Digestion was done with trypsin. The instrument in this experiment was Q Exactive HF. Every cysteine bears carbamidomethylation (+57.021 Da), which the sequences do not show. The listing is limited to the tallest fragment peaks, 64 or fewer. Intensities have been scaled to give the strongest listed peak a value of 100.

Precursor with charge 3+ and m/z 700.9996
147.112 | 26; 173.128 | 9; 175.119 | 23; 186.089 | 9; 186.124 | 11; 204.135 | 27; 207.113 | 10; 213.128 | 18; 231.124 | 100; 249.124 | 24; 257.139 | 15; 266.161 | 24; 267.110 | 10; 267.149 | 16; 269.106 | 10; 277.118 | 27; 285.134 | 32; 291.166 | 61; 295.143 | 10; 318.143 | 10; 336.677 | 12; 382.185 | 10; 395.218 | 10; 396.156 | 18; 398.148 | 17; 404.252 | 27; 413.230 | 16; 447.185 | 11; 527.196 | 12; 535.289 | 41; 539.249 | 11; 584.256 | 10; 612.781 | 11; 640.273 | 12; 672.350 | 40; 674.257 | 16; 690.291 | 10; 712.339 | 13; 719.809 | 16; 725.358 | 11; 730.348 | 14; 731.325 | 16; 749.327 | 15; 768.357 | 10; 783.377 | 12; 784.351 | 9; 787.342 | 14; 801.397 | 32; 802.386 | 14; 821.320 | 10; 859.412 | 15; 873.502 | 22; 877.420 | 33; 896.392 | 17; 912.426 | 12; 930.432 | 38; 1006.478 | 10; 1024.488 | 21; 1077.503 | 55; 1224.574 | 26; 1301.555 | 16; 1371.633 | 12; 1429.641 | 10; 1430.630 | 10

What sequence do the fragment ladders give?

With m/z 700.9996 and charge 3+, the precursor has a neutral mass of 2099.977 Da.

The y series is read from the C-terminus and starts from water plus a proton (19.018):
y1 147.112: +128.094 = K
y2 204.135: +57.023 = G
y3 291.166: +87.031 = S
y4 404.252: +113.086 = L/I
y5 535.289: +131.037 = M
y6 672.350: +137.061 = H
y7 801.397: +129.047 = E
y8 930.432: +129.035 = E
y9 1077.503: +147.071 = F
y10 1224.574: +147.071 = F
y11 1371.633: +147.059 = F
MH+ minus the last y ion: 729.35 = an open gap

Here is the b series, read from the N-terminus and starting from a proton (1.007):
b2 266.161: +265.154 = possibly H + K (order not shown)
b3 413.230: +147.069 = F
b(n) 730.348: +317.118 = possibly M + W (order not shown)
b(n) 877.420: +147.072 = F
b(n) 1024.488: +147.068 = F
b(n) 1429.641: +405.153 = an open gap

Partial sequence: <gap 265.154>F<gap 317.118>FFFEEHMLSGK. Leu and Ile weigh the same, so both are written L.

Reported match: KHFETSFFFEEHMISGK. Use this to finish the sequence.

KH weighs 265.154, for the gap of 265.154.
ETS weighs 317.122, for the gap of 317.118.
The peptide's calculated mass is 2099.977 Da.

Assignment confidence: secure, 99%
Annotated peaks: y1 (147.11); y2-H2O (186.12); y2 (204.14); int FE-CO (249.12); int HF-CO (257.14); b2 (266.16); int EH (267.11); int FF-CO (267.15); int HM (269.11); int FE (277.12); int HF (285.13); y3 (291.17); int FF (295.14); y6 2+ (336.68); b3-H2O (395.22); int EHM (398.15); y4 (404.25); b3 (413.23); y5 (535.29); y9 2+ (539.25); y10 2+ (612.78); y6 (672.35); b6-H2O (712.34); b6 (730.35); y7-H2O (783.38); y7 (801.40); b7-H2O (859.41); b7 (877.42); y8-H2O (912.43); y8 (930.43); b8-H2O (1006.48); b8 (1024.49); y9 (1077.50); y10 (1224.57); y11 (1371.63); b11 (1429.64)